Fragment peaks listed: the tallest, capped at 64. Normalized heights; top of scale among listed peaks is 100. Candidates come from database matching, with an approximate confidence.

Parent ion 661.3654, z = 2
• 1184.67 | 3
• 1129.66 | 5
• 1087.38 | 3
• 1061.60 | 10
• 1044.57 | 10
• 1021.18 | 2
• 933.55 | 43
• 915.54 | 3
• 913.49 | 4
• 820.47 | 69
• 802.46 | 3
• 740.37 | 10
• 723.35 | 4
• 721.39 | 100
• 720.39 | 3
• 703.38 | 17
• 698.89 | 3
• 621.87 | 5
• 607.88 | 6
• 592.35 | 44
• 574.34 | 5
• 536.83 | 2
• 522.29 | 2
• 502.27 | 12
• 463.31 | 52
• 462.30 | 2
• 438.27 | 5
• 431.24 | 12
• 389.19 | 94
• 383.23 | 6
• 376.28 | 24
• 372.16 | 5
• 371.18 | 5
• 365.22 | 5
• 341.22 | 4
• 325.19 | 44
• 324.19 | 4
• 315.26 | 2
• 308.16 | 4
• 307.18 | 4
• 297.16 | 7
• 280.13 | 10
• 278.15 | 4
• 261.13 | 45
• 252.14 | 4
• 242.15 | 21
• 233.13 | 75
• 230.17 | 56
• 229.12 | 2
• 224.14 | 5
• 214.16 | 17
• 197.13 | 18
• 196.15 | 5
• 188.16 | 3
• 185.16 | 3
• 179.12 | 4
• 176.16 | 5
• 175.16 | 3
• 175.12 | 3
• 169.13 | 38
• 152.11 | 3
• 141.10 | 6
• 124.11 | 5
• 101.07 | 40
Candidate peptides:
1. M[Oxidation]LQLVEESK[TMT6plex]	99%
Modifications: oxidation on M1 and a TMT 6/10/11-plex tag on K9; Calculated mass: 1320.7162 Da; Mass error: +0.0 ppm; Matched intensity: 80%; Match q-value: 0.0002; Species: Mus musculus; Stretches of unproven order: M1-L2
Assignments: 376.28 -> y1 +K[TMT6plex]; 463.31 -> y2 +S; 592.35 -> y3 +E; 721.39 -> y4 +E; 820.47 -> y5 +V; 933.55 -> y6 +L; 1061.60 -> y7 +Q; 261.13 -> b2 +M[Oxidation]L; 389.19 -> b3 +Q; 502.27 -> b4 +L; 574.34 -> y3-H2O; 703.38 -> y4-H2O; 915.54 -> y6-H2O; 1044.57 -> y7-NH3; 197.13 -> b2-CH4SO; 325.19 -> b3-CH4SO; 371.18 -> b3-H2O; 372.16 -> b3-NH3; 438.27 -> b4-CH4SO; 233.13 -> a2; 214.16 -> int LQ-CO; 229.12 -> int VE; 242.15 -> int LQ; 341.22 -> int QLV; 101.07 -> immonium Q; 230.17 -> tag ion

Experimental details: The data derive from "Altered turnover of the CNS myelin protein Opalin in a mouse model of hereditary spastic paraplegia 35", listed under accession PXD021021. Taxon: Mus musculus. The sample: material: brain myelin; mixed conditions: wild type and FA2H knockout at 6, 13 and 17 months. enzyme=trypsin. The mass spectrometer used for acquisition was LTQ Orbitrap Velos. Fragment peaks have been charge-reduced to 1+ wherever their charge could be determined.